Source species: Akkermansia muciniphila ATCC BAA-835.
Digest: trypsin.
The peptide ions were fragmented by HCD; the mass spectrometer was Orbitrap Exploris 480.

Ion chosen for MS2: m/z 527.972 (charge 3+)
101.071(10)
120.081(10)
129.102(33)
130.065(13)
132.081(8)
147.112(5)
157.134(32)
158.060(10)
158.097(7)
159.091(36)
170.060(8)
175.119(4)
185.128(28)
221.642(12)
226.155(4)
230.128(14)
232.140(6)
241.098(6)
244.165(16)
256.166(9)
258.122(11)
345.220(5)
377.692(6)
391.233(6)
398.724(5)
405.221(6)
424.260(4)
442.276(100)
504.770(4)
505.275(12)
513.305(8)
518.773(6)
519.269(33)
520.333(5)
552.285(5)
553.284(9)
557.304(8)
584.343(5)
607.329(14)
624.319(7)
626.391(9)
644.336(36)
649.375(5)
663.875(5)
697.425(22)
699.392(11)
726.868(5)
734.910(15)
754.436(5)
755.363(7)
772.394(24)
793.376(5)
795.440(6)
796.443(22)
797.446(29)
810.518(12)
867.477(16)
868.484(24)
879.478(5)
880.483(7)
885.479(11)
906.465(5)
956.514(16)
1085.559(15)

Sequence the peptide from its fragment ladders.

The precursor's neutral mass is 1580.894 Da, given m/z 527.972 and charge 3+.

From a start of water plus a proton (19.018), the y ions read from the C-terminal end:
y1 175.119: +156.101 = R
y2 232.140: +57.021 = G
y3 345.220: +113.080 = L/I
y4 442.276: +97.056 = P
y5 557.304: +115.028 = D
y6 644.336: +87.032 = S
y7 772.394: +128.058 = Q
y8 885.479: +113.085 = L/I
y9 956.514: +71.035 = A
y10 1085.559: +129.045 = E
Delta mass, final y ion to intact peptide (MH+): 496.34 = an unread stretch

b series from the N-terminal end, starting value H+ (1.007):
b2 185.128: +184.121 = maybe A + L/I; order not shown
b3 256.166: +71.038 = A
b 626.391: +370.225 = an unread stretch
b 697.425: +71.034 = A
b 810.518: +113.093 = L/I

From b 256.166, y 1085.559 and the neutral mass: 241.18 = maybe K + L/I; order not shown

These steps get as far as <184.121>A<241.18>EALQSDPLGR, leaving the gaps open. L stands for leucine or isoleucine, which have the same mass.

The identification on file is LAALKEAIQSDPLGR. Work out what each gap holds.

LA accounts for the 184.121 gap (calc. 184.121).
LK accounts for the 241.18 gap (calc. 241.179).
Peptide mass: 1580.889 Da (calculated).

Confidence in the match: 0.99
Peak labels:
101.071	immonium Q
157.134	a(2)
175.119	y(1)
185.128	b(2)
221.642	y(4)^2
232.140	y(2)
256.166	b(3)
345.220	y(3)
377.692	y(7)-H2O^2
442.276	y(4)
513.305	b(10)^2
557.304	y(5)
607.329	y(11)^2
626.391	b(6)
644.336	y(6)
663.875	y(12)^2
697.425	b(7)
699.392	y(13)^2
734.910	y(14)^2
755.363	y(7)-NH3
772.394	y(7)
810.518	b(8)
867.477	y(8)-H2O
885.479	y(8)
956.514	y(9)
1085.559	y(10)